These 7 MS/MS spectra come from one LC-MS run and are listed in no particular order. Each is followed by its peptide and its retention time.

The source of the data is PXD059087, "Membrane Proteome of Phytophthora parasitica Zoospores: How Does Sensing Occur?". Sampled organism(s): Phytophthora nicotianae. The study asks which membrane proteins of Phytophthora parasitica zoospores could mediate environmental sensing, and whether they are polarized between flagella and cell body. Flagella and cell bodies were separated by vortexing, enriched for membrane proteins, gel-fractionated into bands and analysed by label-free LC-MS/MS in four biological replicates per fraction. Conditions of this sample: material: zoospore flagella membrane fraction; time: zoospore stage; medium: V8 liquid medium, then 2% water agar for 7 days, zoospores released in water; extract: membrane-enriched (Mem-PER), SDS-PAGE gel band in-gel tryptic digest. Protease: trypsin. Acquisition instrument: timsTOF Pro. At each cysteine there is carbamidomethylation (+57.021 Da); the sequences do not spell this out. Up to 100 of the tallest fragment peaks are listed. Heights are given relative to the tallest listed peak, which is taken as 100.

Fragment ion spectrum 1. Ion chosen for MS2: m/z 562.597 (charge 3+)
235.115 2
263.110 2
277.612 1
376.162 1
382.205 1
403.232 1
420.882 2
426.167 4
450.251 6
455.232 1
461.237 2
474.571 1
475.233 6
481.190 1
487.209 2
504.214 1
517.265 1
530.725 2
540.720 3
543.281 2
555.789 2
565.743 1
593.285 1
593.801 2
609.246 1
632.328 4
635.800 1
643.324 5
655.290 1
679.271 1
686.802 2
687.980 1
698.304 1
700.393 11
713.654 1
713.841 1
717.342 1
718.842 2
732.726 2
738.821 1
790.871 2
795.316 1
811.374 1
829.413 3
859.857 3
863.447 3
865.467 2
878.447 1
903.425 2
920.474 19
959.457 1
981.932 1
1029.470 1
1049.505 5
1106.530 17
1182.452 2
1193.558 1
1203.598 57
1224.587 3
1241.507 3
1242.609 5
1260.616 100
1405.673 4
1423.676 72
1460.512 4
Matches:
- DFYGPGEGYHLFAGR [very high, 99%]
Ion assignments: 426.17 (b3); 450.25 (y4); 475.23 (y13+++); 593.29 (y11-H2O++); 700.39 (y6); 863.45 (y7); 920.47 (y8); 1049.51 (y9); 1106.53 (y10); 1203.60 (y11); 1242.61 (y12-H2O); 1260.62 (y12); 1405.67 (y13-H2O); 1423.68 (y13)
Retention time: 30.4 min

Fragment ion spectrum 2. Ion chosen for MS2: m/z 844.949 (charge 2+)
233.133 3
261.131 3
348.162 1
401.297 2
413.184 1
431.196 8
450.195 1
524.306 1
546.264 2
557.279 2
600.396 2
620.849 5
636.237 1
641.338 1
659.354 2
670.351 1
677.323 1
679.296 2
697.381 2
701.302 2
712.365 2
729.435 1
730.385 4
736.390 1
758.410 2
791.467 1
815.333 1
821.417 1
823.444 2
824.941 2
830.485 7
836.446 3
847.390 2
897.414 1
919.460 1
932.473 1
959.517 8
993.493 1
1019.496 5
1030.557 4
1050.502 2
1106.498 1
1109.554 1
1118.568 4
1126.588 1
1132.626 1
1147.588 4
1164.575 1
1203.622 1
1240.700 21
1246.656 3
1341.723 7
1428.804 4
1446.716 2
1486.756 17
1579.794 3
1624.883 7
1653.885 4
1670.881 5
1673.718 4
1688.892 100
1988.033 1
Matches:
- M[Oxidation]ISTPLAETEAQILR [very high, 99%]
Ion assignments: 233.13 (a2); 261.13 (b2); 348.16 (b3); 401.30 (y3); 431.20 (b4-H2O); 546.26 (b5); 600.40 (y5); 620.85 (y11++); 641.34 (b6-H2O); 659.35 (b6); 712.37 (b7-H2O); 729.44 (y6); 730.39 (b7); 830.49 (y7); 836.45 (parent-NH3++); 959.52 (y8); 1030.56 (y9); 1126.59 (y10-NH3); 1240.70 (y11); 1341.72 (y12); 1428.80 (y13)
Retention time: 32.8 min

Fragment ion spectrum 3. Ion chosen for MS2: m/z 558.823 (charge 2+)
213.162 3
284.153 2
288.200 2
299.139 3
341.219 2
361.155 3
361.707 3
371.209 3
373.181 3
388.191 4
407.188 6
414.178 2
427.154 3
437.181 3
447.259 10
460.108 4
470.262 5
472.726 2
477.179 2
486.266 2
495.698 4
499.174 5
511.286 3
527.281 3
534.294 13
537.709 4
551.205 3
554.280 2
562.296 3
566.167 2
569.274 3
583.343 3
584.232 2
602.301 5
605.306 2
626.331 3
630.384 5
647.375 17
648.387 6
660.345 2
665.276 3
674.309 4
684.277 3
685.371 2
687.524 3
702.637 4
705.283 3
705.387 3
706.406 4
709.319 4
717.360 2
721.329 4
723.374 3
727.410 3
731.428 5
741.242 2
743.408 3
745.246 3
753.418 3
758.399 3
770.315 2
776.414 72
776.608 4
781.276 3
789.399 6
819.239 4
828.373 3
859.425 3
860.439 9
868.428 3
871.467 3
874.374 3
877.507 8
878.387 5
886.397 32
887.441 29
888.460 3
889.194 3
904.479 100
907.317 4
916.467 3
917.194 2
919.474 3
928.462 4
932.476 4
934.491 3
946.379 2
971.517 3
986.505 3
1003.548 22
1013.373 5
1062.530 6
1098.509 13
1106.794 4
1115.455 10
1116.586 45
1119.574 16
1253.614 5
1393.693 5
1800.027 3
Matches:
- IVQEISTQAK [very high, 99%]
Ion assignments: 213.16 (b2); 341.22 (b3); 447.26 (y4); 470.26 (b4); 534.29 (y5); 583.34 (b5); 647.38 (y6); 753.42 (b7-H2O); 758.40 (y7-H2O); 776.41 (y7); 887.44 (y8-NH3); 904.48 (y8); 986.51 (y9-NH3); 1003.55 (y9)
Retention time: 11.0 min

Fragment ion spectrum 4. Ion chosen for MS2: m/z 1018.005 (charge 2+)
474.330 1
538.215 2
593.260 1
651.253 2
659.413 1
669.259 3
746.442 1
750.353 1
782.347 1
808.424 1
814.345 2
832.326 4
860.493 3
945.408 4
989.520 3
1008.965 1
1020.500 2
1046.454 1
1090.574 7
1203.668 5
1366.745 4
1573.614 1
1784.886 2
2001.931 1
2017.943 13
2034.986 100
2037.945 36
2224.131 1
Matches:
- YSSEAMYLTENSGQTLIK [high, 90%]
Ion assignments: 474.33 (y4); 538.22 (b5); 651.25 (b6-H2O); 659.41 (y6); 669.26 (b6); 746.44 (y7); 832.33 (b7); 860.49 (y8); 945.41 (b8); 989.52 (y9); 1046.45 (b9); 1090.57 (y10); 1203.67 (y11); 1366.75 (y12); 1784.89 (y16); 2034.99 (parent)
Retention time: 29.9 min

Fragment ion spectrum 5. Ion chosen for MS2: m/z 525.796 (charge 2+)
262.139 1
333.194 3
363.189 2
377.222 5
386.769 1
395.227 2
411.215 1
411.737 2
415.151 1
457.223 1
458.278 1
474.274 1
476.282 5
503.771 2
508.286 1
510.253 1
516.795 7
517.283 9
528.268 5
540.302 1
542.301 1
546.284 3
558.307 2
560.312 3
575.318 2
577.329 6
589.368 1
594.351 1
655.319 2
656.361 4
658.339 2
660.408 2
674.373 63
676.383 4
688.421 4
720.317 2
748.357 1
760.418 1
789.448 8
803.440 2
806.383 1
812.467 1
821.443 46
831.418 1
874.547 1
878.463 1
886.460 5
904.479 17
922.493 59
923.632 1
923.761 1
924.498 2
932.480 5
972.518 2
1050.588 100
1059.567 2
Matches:
- KTFPTLTDK [very high, 99%]
Ion assignments: 262.14 (y2); 363.19 (y3); 377.22 (b3); 395.23 (b7++); 474.27 (b4); 516.80 (parent-H2O++); 517.28 (parent-NH3++); 528.27 (internal-PTLTD); 575.32 (b5); 577.33 (y5); 656.36 (y6-H2O); 674.37 (y6); 789.45 (b7); 803.44 (y7-H2O); 821.44 (y7); 886.46 (b8-H2O); 904.48 (b8); 922.49 (y8); 1050.59 (parent)
Retention time: 12.0 min

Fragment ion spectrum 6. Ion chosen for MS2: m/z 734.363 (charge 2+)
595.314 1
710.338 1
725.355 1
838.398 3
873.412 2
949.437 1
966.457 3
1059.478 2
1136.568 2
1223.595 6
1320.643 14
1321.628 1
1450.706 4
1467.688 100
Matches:
- FPSGLQQDGEYVK [very high, 99%]
Ion assignments: 595.31 (y5); 710.34 (y6); 725.36 (parent-H2O++); 838.40 (y7); 873.41 (b8); 949.44 (y8-NH3); 966.46 (y8); 1059.48 (b10); 1136.57 (y10); 1223.60 (y11); 1320.64 (y12)
Retention time: 22.0 min

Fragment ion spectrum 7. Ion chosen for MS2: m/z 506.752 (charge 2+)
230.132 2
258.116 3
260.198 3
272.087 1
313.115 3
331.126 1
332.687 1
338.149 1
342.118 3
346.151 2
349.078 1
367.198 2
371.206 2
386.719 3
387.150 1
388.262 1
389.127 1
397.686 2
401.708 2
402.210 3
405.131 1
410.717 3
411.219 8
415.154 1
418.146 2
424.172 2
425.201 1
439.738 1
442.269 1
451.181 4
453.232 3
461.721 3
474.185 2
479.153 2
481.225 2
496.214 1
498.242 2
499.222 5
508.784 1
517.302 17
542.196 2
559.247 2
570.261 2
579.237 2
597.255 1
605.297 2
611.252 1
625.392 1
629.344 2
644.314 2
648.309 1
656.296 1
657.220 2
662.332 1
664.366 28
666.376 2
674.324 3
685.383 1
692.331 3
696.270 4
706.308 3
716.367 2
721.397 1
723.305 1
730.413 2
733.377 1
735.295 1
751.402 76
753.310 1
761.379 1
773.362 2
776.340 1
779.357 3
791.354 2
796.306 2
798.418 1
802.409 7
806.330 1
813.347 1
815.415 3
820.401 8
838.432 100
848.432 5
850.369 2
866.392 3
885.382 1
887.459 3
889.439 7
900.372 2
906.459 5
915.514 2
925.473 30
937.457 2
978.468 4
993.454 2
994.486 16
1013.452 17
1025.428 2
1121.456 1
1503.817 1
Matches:
- SSSSFEQLK [very high, 99%]
Ion assignments: 260.20 (y2); 331.13 (b4-H2O); 332.69 (y5++); 367.20 (y6-H2O++); 388.26 (y3); 410.72 (y7-H2O++); 451.18 (internal-SSFE); 498.24 (parent-NH3++); 517.30 (y4); 664.37 (y5); 733.38 (y6-H2O); 735.30 (b7-H2O); 751.40 (y6); 753.31 (b7); 838.43 (y7); 866.39 (b8); 925.47 (y8)
Retention time: 12.0 min